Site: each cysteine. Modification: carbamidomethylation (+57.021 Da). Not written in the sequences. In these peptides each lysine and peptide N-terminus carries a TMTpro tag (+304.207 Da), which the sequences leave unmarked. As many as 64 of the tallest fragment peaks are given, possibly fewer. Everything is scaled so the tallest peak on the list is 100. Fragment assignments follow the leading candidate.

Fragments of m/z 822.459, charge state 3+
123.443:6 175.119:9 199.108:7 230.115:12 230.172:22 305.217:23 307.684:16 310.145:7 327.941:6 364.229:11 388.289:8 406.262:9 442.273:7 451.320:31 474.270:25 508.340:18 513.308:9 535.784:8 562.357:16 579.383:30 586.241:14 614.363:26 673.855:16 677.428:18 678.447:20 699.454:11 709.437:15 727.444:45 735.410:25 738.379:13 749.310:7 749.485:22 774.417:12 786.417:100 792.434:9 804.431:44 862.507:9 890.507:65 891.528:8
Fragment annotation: [(451.320, "y1 +K"), (579.383, "y2 +Q"), (678.447, "y3 +V"), (749.485, "y4 +A"), (442.273, "b1 +H"), (513.308, "b2 +A"), (614.363, "b3 +T"), (307.684, "b3^2+"), (727.444, "b4 +I"), (364.229, "b4^2+"), (890.507, "b5 +Y"), (673.855, "b9^2+"), (738.379, "b10^2+ +E"), (562.357, "y2-NH3"), (709.437, "b4-H2O"), (699.454, "a4"), (862.507, "a5"), (199.108, "int(PT)"), (586.241, "int(PTEEE)"), (305.217, "cleaved tag")]
Call: HATIYPTEEELQAVQK, probability 99%
Modifications: only the fixed ones | Matched intensity: 54% | Bond coverage: 11 of 15 | Taxon: Mus musculus

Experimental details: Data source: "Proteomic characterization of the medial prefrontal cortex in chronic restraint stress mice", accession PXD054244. The sample was obtained from Mus musculus. Conditions of this sample: material: medial prefrontal cortex. Proteolysis was carried out with trypsin. Acquisition was done on Orbitrap Fusion Lumos.